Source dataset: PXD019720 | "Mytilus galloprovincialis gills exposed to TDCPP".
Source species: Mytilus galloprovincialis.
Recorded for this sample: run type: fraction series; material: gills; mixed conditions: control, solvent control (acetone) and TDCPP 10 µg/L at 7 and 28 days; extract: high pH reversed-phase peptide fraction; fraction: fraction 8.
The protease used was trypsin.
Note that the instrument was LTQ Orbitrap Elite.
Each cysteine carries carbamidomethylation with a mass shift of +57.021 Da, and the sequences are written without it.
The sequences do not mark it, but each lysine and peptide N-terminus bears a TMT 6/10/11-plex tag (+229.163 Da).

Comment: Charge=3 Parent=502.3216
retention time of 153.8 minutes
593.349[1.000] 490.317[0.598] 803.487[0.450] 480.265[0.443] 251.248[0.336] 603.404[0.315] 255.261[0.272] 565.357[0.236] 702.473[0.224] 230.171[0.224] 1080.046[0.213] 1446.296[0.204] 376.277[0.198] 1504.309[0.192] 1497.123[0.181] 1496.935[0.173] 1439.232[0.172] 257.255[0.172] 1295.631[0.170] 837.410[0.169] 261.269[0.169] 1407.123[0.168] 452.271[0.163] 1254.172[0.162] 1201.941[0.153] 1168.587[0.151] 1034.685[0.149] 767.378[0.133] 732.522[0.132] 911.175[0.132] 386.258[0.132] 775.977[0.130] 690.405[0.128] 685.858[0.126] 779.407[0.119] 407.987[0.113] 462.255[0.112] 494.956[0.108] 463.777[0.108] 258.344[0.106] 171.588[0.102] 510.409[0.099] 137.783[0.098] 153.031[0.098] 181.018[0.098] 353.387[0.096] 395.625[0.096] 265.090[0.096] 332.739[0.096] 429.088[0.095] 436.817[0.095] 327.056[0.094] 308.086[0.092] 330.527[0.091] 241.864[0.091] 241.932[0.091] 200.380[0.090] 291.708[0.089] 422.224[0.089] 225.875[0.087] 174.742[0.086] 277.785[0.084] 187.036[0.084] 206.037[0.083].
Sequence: YSIPIVLNK, 75%; alternatively YSIPLVLNK, 20%
Peaks accounted for for the first candidate:
ion	m/z
whole tag	230.171
y1	376.277
a2	452.271
b2-H2O	462.255
b2	480.265
y2	490.317
a3	565.357
b3	593.349
y3	603.404
b4	690.405
y4	702.473
b5	803.487